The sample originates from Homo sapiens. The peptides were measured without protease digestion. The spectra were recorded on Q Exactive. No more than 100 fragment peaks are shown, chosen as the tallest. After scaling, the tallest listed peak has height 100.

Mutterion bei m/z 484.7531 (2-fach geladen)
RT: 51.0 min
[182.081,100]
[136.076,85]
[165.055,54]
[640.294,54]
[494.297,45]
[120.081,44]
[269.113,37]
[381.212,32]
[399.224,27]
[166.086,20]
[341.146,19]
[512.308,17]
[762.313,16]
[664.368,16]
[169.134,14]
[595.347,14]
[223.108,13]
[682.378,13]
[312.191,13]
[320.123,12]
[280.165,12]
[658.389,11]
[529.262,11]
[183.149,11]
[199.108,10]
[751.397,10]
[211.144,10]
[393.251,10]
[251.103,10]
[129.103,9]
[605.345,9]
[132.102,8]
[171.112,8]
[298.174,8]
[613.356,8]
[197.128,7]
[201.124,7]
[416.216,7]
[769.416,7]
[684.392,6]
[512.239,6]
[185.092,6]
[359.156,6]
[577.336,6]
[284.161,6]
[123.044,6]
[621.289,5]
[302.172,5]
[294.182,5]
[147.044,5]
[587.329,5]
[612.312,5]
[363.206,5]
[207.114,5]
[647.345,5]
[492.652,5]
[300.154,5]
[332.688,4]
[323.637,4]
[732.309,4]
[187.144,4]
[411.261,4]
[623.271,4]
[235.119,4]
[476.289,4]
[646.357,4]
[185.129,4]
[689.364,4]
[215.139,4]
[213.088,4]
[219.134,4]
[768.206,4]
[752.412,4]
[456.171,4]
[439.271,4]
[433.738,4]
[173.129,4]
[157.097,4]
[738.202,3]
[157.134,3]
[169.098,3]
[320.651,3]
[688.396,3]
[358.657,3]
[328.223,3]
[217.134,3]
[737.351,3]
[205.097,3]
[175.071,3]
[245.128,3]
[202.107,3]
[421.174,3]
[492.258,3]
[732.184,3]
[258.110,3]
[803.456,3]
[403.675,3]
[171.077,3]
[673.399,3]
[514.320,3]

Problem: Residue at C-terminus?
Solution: Y, that is, tyrosine.

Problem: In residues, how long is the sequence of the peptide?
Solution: Residues: 9.

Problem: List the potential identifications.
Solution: {"TPISITSSY": 0.99}

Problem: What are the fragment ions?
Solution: Y immonium (136.076); a2 (171.112); int. IS-CO (173.129); int. SS (175.071); y1 (182.081); int. PI-CO (183.149); int. IT-CO (187.144); int. IT-H2O (197.128); b2 (199.108); int. IS (201.124); int. PI (211.144); int. IT (215.139); y2-H2O (251.103); y2 (269.113); int. PIS-H2O (280.165); int. SIT-H2O (284.161); b3-H2O (294.182); int. PIS (298.174); int. SIT (302.172); b3 (312.191); b4-H2O (381.212); b4 (399.224); int. PISI (411.261); b5-H2O (494.297); b5 (512.308); b6-H2O (595.347); b6 (613.356); b7-H2O (682.378); b8-H2O (769.416)